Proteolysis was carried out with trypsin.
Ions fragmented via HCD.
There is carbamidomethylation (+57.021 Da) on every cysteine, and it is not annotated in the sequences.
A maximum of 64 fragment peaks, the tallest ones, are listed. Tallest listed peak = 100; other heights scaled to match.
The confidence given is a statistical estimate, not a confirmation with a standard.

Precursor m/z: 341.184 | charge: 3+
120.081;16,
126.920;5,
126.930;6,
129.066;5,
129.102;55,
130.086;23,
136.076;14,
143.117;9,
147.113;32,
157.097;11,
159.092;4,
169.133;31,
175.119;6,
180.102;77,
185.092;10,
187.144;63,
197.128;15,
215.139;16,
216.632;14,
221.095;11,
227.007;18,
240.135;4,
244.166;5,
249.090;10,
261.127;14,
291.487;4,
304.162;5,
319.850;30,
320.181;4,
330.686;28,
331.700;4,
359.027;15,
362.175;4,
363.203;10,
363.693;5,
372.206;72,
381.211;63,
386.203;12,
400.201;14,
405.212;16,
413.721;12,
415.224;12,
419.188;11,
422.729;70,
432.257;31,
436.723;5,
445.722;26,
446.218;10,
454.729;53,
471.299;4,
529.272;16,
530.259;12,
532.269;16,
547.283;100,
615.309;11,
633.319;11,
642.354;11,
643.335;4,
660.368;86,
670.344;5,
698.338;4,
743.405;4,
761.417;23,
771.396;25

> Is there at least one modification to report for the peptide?
Yes. The peptide carries the following: oxidation on M2.

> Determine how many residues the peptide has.
8 residues in total.

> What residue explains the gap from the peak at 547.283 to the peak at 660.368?
The spacing of 113.085 matches leucine or isoleucine (L/I), whose residue mass is 113.084.

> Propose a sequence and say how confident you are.
LM(ox)TIKDER
Confidence in the match: very high

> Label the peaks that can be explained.
547.283 (y4) | 660.368 (y5) | 372.206 (y6-H2O(2+)) | 422.729 (y7-CH4SO(2+)) | 187.144 (internal TI-CO) | 381.211 (y6(2+)) | 454.729 (y7(2+)) | 319.850 (precursor-CH4SO(3+)) | 330.686 (y5(2+)) | 445.722 (y7-H2O(2+)) | 761.417 (y6) | 215.139 (internal TI) | 529.272 (y4-H2O) | 197.128 (b2-CH4SO) | 261.127 (b2) | 530.259 (y4-NH3) | 419.188 (y3) | 221.095 (internal M(ox)T-CO) | 642.354 (y5-H2O) | 249.090 (internal M(ox)T) | 446.218 (y7-NH3(2+)) | 175.119 (y1) | 304.162 (y2) | 643.335 (y5-NH3) | 743.405 (y6-H2O) | 362.175 (b3)

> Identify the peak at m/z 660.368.
m/z: 660.368 | Ion: y5 | Description: the last 5 residues (IKDER), charge 1+